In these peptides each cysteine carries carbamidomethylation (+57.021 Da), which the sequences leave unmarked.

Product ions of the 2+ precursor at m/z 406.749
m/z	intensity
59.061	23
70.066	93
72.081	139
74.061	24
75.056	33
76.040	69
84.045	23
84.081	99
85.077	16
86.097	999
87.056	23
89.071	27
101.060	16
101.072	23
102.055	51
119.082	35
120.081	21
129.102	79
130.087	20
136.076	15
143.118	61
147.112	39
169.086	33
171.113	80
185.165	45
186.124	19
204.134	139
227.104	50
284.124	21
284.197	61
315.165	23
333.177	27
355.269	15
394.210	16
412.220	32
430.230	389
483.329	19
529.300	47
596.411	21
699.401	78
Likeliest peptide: LGLVPEGK
Match probability: 99%
Alternative assignments: none found
Explained intensity: 84% | Protein match: Phosphoribosylformylglycinamidine synthase (ANACAC_00434, B0MA60) | Species: Anaerostipes caccae | Observed mass: 811.483 Da | Order taken from the database: none
What each peak is:
59.061	23	?
70.066	93	immonium P
72.081	139	immonium V
74.061	24	?
75.056	33	?
76.040	69	?
84.045	23	immonium E-H2O
84.081	99	immonium K-NH3
85.077	16	?
86.097	999	immonium L/I
87.056	23	?
89.071	27	?
101.060	16	?
101.072	23	?
102.055	51	immonium E
119.082	35	?
120.081	21	?
129.102	79	y1-H2O
130.087	20	y1-NH3
136.076	15	?
143.118	61	a2
147.112	39	y1
169.086	33	?
171.113	80	b2
185.165	45	?
186.124	19	y2-H2O
204.134	139	y2
227.104	50	internal PE
284.124	21	internal PEG
284.197	61	b3
315.165	23	y3-H2O
333.177	27	y3
355.269	15	?
394.210	16	?
412.220	32	y4-H2O
430.230	389	y4
483.329	19	?
529.300	47	y5
596.411	21	?
699.401	78	y7

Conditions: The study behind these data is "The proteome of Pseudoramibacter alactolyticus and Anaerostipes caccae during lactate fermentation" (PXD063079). Organisms in this study: Anaerostipes caccae and Pseudoramibacter alactolyticus. Conditions of this sample: material: cells; time: mid-exponential phase. enzyme=trypsin. Recorded with HCD fragmentation (instrument: Q Exactive).